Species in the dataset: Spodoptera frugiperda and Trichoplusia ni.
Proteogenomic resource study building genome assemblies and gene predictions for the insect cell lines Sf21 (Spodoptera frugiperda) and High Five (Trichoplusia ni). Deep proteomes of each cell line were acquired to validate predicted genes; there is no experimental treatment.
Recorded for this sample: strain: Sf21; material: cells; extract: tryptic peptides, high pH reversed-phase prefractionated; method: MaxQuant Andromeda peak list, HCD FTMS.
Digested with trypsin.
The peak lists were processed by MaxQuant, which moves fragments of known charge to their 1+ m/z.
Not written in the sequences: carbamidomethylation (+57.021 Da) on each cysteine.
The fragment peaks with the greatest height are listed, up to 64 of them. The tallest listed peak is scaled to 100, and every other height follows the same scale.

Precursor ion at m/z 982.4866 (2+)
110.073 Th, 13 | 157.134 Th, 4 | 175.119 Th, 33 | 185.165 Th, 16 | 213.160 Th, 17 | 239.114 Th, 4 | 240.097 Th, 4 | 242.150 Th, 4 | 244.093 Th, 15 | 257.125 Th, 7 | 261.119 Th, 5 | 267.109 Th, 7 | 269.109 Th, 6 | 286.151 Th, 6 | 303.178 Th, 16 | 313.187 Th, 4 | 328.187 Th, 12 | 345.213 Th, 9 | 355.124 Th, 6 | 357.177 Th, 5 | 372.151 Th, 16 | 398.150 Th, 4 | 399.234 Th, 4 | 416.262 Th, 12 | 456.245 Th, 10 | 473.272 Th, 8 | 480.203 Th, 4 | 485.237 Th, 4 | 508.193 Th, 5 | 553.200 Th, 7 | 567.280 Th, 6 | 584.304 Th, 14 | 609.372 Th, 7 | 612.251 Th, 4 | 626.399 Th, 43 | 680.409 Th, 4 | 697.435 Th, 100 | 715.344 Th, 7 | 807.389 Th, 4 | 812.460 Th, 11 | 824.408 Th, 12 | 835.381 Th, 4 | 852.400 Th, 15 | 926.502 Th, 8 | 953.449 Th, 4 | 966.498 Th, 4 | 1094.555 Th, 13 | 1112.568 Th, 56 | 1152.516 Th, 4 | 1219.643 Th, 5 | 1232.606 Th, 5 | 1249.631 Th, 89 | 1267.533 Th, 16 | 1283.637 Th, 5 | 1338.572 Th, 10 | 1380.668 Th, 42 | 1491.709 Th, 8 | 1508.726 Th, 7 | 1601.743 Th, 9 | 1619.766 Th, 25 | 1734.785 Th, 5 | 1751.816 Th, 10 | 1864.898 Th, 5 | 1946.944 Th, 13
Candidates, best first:
1) VLDQQMHEGNDAPLLQR, probability 99%
Modifications: none
Formula: C82H134N26O28S
Theoretical neutral mass: 1962.9582 Da
Error: +0.2 ppm
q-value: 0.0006
Peak annotations:
ion	m/z
imm(H)	110.073
y1	175.119
a2	185.165
b2	213.160
internal HE-CO	239.114
internal LQ	242.150
internal DQ	244.093
internal QQ	257.125
internal HE	267.109
internal MH	269.109
y2-NH3	286.151
y2	303.178
b3	328.187
internal LDQ	357.177
internal DQQ	372.151
internal MHE	398.150
y3-NH3	399.234
y3	416.262
b4	456.245
internal LDQQ	485.237
b5-NH3	567.280
b5	584.304
y5-NH3	609.372
y5	626.399
y6-NH3	680.409
y6	697.435
b6	715.344
y7	812.460
a7	824.408
b7-NH3	835.381
b7	852.400
y8	926.502
y9-NH3	966.498
y10-H2O	1094.555
y10	1112.568
b10	1152.516
y11-NH3	1232.606
y11	1249.631
b11	1267.533
b12	1338.572
y12	1380.668
y13-NH3	1491.709
y13	1508.726
y14-NH3	1619.766
y15-NH3	1734.785
y15	1751.816
y16	1864.898